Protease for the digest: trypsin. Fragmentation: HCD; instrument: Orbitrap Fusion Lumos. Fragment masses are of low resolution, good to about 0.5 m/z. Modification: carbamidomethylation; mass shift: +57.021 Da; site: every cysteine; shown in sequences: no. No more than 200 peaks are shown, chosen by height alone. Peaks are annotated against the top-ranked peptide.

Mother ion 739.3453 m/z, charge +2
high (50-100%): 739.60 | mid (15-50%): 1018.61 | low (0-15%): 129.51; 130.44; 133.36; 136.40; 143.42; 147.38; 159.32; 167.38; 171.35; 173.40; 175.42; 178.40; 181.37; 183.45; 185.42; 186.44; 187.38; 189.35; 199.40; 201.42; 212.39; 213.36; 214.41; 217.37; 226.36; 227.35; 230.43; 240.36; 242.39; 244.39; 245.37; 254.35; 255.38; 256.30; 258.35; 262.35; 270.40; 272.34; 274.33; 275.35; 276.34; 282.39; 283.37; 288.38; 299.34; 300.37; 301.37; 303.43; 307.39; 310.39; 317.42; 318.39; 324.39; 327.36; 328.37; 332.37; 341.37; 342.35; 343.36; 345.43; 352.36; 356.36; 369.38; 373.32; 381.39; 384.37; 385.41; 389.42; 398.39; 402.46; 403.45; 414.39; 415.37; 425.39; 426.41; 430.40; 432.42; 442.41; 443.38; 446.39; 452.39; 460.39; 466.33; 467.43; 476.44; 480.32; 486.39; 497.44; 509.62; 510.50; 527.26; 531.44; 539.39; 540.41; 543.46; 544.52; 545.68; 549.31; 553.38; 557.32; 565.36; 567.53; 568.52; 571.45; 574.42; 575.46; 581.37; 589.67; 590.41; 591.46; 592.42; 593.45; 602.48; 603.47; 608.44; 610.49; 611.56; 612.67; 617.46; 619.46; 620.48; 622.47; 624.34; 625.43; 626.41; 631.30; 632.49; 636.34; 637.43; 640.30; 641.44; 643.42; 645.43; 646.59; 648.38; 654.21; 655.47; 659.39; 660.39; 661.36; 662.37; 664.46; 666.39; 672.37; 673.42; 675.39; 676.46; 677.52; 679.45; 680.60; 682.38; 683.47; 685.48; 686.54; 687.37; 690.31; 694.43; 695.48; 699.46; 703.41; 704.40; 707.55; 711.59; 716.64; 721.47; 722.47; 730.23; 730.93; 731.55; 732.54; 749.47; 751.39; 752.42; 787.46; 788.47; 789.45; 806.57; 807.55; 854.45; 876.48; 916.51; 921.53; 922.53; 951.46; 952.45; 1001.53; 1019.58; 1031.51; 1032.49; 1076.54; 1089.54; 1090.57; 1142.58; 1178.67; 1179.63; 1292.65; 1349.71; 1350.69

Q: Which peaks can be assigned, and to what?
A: 288.38: y2 | 345.43: y3 | 402.46: y4 | 531.44: y5 | 602.48: y6 | 749.47: y7 | 806.57: y8 | 921.53: y9 | 1018.61: y10 | 1178.67: y11 | 1292.65: y12 | 1349.71: y13 | 675.39: y13^2 | 300.37: b3 | 460.39: b4 | 557.32: b5 | 672.37: b6 | 876.48: b8 | 1076.54: b10 | 327.36: y3-18 | 328.37: y3-17 | 384.37: y4-18 | 385.41: y4-17 | 282.39: b3-18 | 283.37: b3-17 | 442.41: b4-18 | 443.38: b4-17 | 539.39: b5-18 | 655.47: b6-17 | 272.34: a3 | 432.42: a4 | 403.45: y4 13C | 603.47: y6 13C | 673.42: b6 13C | 807.55: y8 13C | 922.53: y9 13C | 1019.58: y10 13C | 1179.63: y11 13C | 1350.69: y13 13C

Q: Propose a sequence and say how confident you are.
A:
1. KGNCPDGFAEGGIR (99%)

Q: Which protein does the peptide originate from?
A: MACPF domain-containing protein (A0A913YTE4), residues 480 to 493 (not unique: other genes encoding it, 1).

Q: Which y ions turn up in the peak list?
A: y2, y3, y4, y5, y6, y7, y8, y9, y10, y11, y12 and y13.